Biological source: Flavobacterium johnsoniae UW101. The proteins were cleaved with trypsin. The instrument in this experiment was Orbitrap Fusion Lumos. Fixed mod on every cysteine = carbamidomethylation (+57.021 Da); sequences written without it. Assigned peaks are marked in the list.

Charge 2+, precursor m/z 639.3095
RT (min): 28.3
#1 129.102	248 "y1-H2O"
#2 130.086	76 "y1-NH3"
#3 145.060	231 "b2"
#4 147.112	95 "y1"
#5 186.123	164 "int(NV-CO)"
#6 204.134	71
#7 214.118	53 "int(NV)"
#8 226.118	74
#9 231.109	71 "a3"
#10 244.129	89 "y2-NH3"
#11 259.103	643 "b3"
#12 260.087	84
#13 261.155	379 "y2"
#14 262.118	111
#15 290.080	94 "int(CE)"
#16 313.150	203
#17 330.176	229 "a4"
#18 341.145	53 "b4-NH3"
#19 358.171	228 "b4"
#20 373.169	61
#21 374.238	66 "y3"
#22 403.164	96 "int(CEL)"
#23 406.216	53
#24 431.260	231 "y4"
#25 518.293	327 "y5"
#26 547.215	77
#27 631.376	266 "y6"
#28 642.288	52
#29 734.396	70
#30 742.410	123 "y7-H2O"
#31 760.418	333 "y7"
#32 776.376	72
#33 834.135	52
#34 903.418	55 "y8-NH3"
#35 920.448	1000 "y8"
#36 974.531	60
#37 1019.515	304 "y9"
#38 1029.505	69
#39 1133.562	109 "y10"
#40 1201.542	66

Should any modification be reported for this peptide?
The answer is no.

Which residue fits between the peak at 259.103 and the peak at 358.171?
A difference of 99.068 is observed; it matches valine (V), residue mass 99.068.

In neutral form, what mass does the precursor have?
Multiplying (m/z − 1.00728) by 2 gives a neutral mass of 1276.604 Da.

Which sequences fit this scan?
SGNVCELSGINK (confidence 99%)

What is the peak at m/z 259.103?
m/z 259.103 is b3: the first 3 residues (SGN), charge 1+.